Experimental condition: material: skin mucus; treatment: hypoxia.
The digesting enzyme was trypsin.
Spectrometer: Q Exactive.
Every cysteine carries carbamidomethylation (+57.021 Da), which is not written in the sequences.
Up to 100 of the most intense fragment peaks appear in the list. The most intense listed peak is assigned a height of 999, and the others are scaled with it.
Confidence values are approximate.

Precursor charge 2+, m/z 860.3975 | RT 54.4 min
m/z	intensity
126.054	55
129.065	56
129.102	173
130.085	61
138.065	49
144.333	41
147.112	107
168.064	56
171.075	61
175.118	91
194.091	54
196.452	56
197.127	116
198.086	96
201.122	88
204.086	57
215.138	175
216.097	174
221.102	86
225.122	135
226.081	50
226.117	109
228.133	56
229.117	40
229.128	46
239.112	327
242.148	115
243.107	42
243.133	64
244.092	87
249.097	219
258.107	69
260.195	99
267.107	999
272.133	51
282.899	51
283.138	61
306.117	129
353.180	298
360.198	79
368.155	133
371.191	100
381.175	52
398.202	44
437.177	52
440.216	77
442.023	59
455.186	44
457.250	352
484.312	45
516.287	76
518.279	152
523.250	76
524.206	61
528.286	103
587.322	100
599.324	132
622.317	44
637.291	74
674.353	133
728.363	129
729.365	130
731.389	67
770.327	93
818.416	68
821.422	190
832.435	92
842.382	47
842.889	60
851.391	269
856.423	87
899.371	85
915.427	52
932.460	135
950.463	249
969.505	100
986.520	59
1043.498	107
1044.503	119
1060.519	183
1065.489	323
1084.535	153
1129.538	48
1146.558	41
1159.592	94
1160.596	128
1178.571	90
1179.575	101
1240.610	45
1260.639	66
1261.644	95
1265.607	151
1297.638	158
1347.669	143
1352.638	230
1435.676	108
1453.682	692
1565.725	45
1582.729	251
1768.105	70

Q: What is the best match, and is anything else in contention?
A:
1) HETSSIDEFSAGVANR: 0.99

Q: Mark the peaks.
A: {"175.118": "y1", "360.198": "y3", "516.287": "y5", "587.322": "y6", "674.353": "y7", "821.422": "y8", "950.463": "y9", "1065.489": "y10", "1178.571": "y11", "1265.607": "y12", "1352.638": "y13", "1453.682": "y14", "1582.729": "y15", "267.107": "b2", "368.155": "b3", "455.186": "b4", "770.327": "b7", "899.371": "b8", "272.133": "y2-NH3", "932.460": "y9-H2O", "1435.676": "y14-H2O", "249.097": "b2-H2O", "437.177": "b4-H2O", "524.206": "b5-H2O", "637.291": "b6-H2O", "239.112": "a2", "851.391": "p-H2O++", "129.065": "AG internal", "198.086": "SAG-H2O internal", "201.122": "SI internal", "216.097": "SAG internal", "228.133": "AGV internal", "229.117": "ID internal", "1179.575": "y11 13C"}

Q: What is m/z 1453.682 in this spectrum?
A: Ion y14 is the peak at m/z 1453.682: the last 14 residues (TSSIDEFSAGVANR), charge 1+.

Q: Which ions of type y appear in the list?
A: y1, y3, y5, y6, y7, y8, y9, y10, y11, y12, y13, y14 and y15.

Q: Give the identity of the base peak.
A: Peak at m/z 267.107, assigned b2: the first 2 residues (HE), charge 1+.